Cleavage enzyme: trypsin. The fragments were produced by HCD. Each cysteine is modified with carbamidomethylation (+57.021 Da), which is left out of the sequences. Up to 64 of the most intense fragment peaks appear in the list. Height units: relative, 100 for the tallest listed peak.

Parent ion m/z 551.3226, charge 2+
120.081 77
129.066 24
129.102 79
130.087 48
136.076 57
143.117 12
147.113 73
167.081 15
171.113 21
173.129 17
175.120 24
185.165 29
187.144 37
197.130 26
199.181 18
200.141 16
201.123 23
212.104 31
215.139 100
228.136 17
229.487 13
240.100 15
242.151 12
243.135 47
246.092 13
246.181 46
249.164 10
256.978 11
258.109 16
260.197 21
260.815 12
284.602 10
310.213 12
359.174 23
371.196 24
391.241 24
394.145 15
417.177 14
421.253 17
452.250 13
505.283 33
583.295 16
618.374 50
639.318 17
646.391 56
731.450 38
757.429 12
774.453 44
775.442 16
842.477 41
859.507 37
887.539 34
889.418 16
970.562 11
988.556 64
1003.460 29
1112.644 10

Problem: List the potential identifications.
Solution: IEQILNMLK
Probability: 0.99

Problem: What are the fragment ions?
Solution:
y1: 147.113
y2: 260.197
y3: 391.241
y4: 505.283
y5: 618.374
y6: 731.450
y7: 859.507
y8: 988.556
b2: 243.135
b3: 371.196
y1-H2O: 129.102
y1-NH3: 130.087
y7-NH3: 842.477
a2: 215.139
internal LNM: 359.174